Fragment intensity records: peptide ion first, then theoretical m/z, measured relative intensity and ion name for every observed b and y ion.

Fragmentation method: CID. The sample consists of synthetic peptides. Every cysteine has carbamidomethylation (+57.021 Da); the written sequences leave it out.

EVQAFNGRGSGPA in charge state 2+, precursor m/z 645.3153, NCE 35
mz:187.108 ab:5 = y2
mz:229.118 ab:3 = b2
mz:244.129 ab:14 = y3
mz:331.161 ab:2 = y4
mz:357.177 ab:8 = b3
mz:358.178 ab:3 = y8++
mz:388.183 ab:14 = y5
mz:428.214 ab:12 = b4
mz:451.728 ab:2 = b8++
mz:467.230 ab:12 = y10++
mz:523.754 ab:8 = b10++
mz:531.260 ab:42 = y11++
mz:544.284 ab:17 = y6
mz:552.265 ab:9 = b11++
mz:575.282 ab:14 = b5
mz:580.794 ab:11 = y12++
mz:600.791 ab:100 = b12++
mz:601.305 ab:95 = y7
mz:689.325 ab:8 = b6
mz:715.348 ab:56 = y8
mz:746.347 ab:3 = b7
mz:862.417 ab:45 = y9
mz:902.448 ab:15 = b8
mz:933.454 ab:33 = y10
mz:959.469 ab:5 = b9
mz:1046.501 ab:20 = b10
mz:1061.512 ab:6 = y11
mz:1103.523 ab:17 = b11

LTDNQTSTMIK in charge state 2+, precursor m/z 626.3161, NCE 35
mz:215.139 ab:19 = b2
mz:260.197 ab:14 = y2
mz:330.166 ab:6 = b3
mz:391.237 ab:17 = y3
mz:404.715 ab:3 = y7++
mz:444.209 ab:11 = b4
mz:461.737 ab:6 = y8++
mz:492.285 ab:28 = y4
mz:519.250 ab:8 = y9++
mz:569.774 ab:44 = y10++
mz:572.267 ab:25 = b5
mz:579.317 ab:44 = y5
mz:673.315 ab:8 = b6
mz:680.365 ab:78 = y6
mz:760.347 ab:6 = b7
mz:808.423 ab:28 = y7
mz:861.395 ab:3 = b8
mz:922.466 ab:31 = y8
mz:992.435 ab:6 = b9
mz:1037.493 ab:100 = y9
mz:1105.519 ab:17 = b10
mz:1138.541 ab:11 = y10

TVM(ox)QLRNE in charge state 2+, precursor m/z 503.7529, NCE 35
mz:201.123 ab:18 = b2
mz:262.103 ab:11 = y2
mz:330.177 ab:2 = y5++
mz:348.159 ab:9 = b3
mz:373.205 ab:3 = b6++
mz:403.695 ab:100 = y6++
mz:418.204 ab:35 = y3
mz:430.226 ab:21 = b7++
mz:453.229 ab:5 = y7++
mz:476.217 ab:6 = b4
mz:531.289 ab:12 = y4
mz:589.301 ab:12 = b5
mz:659.347 ab:26 = y5
mz:745.403 ab:23 = b6
mz:806.383 ab:68 = y6
mz:859.445 ab:4 = b7

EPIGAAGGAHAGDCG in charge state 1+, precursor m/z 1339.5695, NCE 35
mz:408.118 ab:3 = y4
mz:616.214 ab:42 = y6
mz:687.252 ab:13 = y7
mz:724.362 ab:2 = b9
mz:744.273 ab:7 = y8
mz:801.294 ab:38 = y9
mz:861.421 ab:31 = b10
mz:872.332 ab:35 = y10
mz:932.458 ab:25 = b11
mz:943.369 ab:12 = y11
mz:989.480 ab:15 = b12
mz:1000.390 ab:100 = y12
mz:1104.507 ab:39 = b13
mz:1113.474 ab:52 = y13
mz:1210.527 ab:76 = y14
mz:1264.537 ab:14 = b14

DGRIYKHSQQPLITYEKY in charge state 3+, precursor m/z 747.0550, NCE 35
mz:310.176 ab:6 = y2
mz:329.157 ab:2 = b3
mz:439.219 ab:2 = y3
mz:442.241 ab:2 = b4
mz:479.249 ab:2 = b8++
mz:513.779 ab:1 = y8++
mz:543.278 ab:4 = b9++
mz:602.282 ab:4 = y4
mz:605.304 ab:5 = b5
mz:607.307 ab:17 = b10++
mz:641.838 ab:2 = y10++
mz:655.834 ab:7 = b11++
mz:685.354 ab:4 = y11++
mz:703.330 ab:24 = y5
mz:712.376 ab:8 = b12++
mz:733.399 ab:13 = b6
mz:753.883 ab:2 = y12++
mz:768.918 ab:24 = b13++
mz:816.414 ab:3 = y6
mz:817.930 ab:2 = y13++
mz:819.442 ab:19 = b14++
mz:870.458 ab:5 = b7
mz:899.462 ab:4 = y14++
mz:900.973 ab:26 = b15++
mz:929.498 ab:3 = y7
mz:957.490 ab:12 = b8
mz:965.495 ab:100 = b16++
mz:1026.551 ab:17 = y8
mz:1029.542 ab:10 = b17++
mz:1034.055 ab:2 = y16++
mz:1085.549 ab:4 = b9
mz:1154.609 ab:2 = y9
mz:1213.607 ab:3 = b10
mz:1369.700 ab:2 = y11

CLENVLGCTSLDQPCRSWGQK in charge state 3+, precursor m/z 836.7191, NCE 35
mz:274.122 ab:3 = b2
mz:403.165 ab:4 = b3
mz:509.748 ab:1 = y8++
mz:517.208 ab:4 = b4
mz:518.272 ab:2 = y4
mz:573.777 ab:4 = y9++
mz:616.276 ab:12 = b5
mz:631.291 ab:4 = y10++
mz:687.833 ab:3 = y11++
mz:729.360 ab:11 = b6
mz:731.349 ab:6 = y12++
mz:761.405 ab:3 = y6
mz:781.873 ab:6 = y13++
mz:786.381 ab:3 = b7
mz:861.888 ab:9 = y14++
mz:890.399 ab:66 = y15++
mz:921.436 ab:1 = y7
mz:946.941 ab:100 = y16++
mz:952.427 ab:2 = b16++
mz:996.475 ab:15 = y17++
mz:1018.489 ab:2 = y8
mz:1053.496 ab:27 = y18++
mz:1088.982 ab:4 = b18++
mz:1118.018 ab:53 = y19++
mz:1134.492 ab:1 = b10
mz:1146.547 ab:2 = y9
mz:1174.560 ab:2 = y20++
mz:1181.522 ab:1 = b20++
mz:1362.603 ab:1 = b12

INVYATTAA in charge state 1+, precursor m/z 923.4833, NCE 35
mz:327.203 ab:1 = b3
mz:490.266 ab:2 = b4
mz:561.303 ab:6 = b5
mz:597.288 ab:5 = y6
mz:662.351 ab:7 = b6
mz:696.356 ab:2 = y7
mz:763.398 ab:19 = b7
mz:834.436 ab:100 = b8

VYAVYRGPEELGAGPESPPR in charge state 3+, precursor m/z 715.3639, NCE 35
mz:263.139 ab:7 = b2
mz:272.172 ab:2 = y2
mz:334.176 ab:6 = b3
mz:341.680 ab:46 = y6++
mz:369.224 ab:25 = y3
mz:370.190 ab:18 = y7++
mz:405.219 ab:4 = b7++
mz:433.245 ab:3 = b4
mz:434.220 ab:8 = y9++
mz:456.257 ab:21 = y4
mz:490.762 ab:5 = y10++
mz:518.267 ab:1 = b9++
mz:555.283 ab:1 = y11++
mz:582.788 ab:21 = b10++
mz:585.299 ab:8 = y5
mz:596.308 ab:2 = b5
mz:619.804 ab:2 = y12++
mz:639.330 ab:29 = b11++
mz:667.841 ab:33 = b12++
mz:682.352 ab:100 = y6
mz:696.841 ab:16 = y14++
mz:703.359 ab:92 = b13++
mz:731.870 ab:65 = b14++
mz:739.373 ab:66 = y7
mz:752.409 ab:8 = b6
mz:774.892 ab:6 = y15++
mz:780.396 ab:2 = b15++
mz:809.430 ab:2 = b7
mz:810.410 ab:19 = y8
mz:844.918 ab:14 = b16++
mz:856.424 ab:22 = y16++
mz:867.432 ab:42 = y9
mz:888.434 ab:38 = b17++
mz:906.483 ab:11 = b8
mz:936.960 ab:2 = b18++
mz:941.476 ab:57 = y18++
mz:980.516 ab:4 = y10
mz:1023.008 ab:2 = y19++
mz:1035.526 ab:2 = b9
mz:1164.568 ab:8 = b10
mz:1277.652 ab:5 = b11
mz:1334.674 ab:5 = b12
mz:1335.654 ab:2 = y13
mz:1405.711 ab:8 = b13
mz:1462.733 ab:12 = b14

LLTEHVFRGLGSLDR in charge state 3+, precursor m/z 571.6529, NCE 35
mz:175.119 ab:2 = y1
mz:227.175 ab:5 = b2
mz:328.223 ab:2 = b3
mz:437.249 ab:2 = y8++
mz:457.266 ab:1 = b4
mz:490.262 ab:18 = y4
mz:498.785 ab:4 = b8++
mz:510.783 ab:6 = y9++
mz:527.296 ab:6 = b9++
mz:547.283 ab:8 = y5
mz:560.317 ab:25 = y10++
mz:583.838 ab:5 = b10++
mz:594.325 ab:2 = b5
mz:612.348 ab:2 = b11++
mz:628.847 ab:20 = y11++
mz:655.864 ab:1 = b12++
mz:693.393 ab:17 = b6
mz:712.406 ab:1 = b13++
mz:717.389 ab:4 = y7
mz:743.892 ab:100 = y13++
mz:769.920 ab:6 = b14++
mz:800.434 ab:7 = y14++

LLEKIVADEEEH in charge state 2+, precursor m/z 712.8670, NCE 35
mz:227.175 ab:6 = b2
mz:285.119 ab:7 = y2
mz:356.218 ab:13 = b3
mz:384.255 ab:1 = b7++
mz:414.162 ab:5 = y3
mz:414.672 ab:2 = y7++
mz:441.768 ab:7 = b8++
mz:471.214 ab:4 = y8++
mz:484.313 ab:22 = b4
mz:506.290 ab:4 = b9++
mz:535.262 ab:13 = y9++
mz:543.205 ab:29 = y4
mz:570.811 ab:2 = b10++
mz:597.397 ab:52 = b5
mz:599.783 ab:39 = y10++
mz:635.332 ab:2 = b11++
mz:656.325 ab:30 = y11++
mz:658.231 ab:32 = y5
mz:696.465 ab:51 = b6
mz:729.269 ab:60 = y6
mz:767.503 ab:20 = b7
mz:828.337 ab:100 = y7
mz:882.529 ab:34 = b8
mz:941.421 ab:69 = y8
mz:1011.572 ab:9 = b9
mz:1069.516 ab:18 = y9
mz:1140.615 ab:16 = b10
mz:1198.559 ab:13 = y10
mz:1269.657 ab:30 = b11

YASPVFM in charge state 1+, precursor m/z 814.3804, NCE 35
mz:297.127 ab:13 = y2
mz:322.140 ab:2 = b3
mz:396.195 ab:2 = y3
mz:419.193 ab:2 = b4
mz:493.248 ab:86 = y4
mz:518.261 ab:33 = b5
mz:580.280 ab:42 = y5
mz:651.317 ab:2 = y6
mz:665.329 ab:100 = b6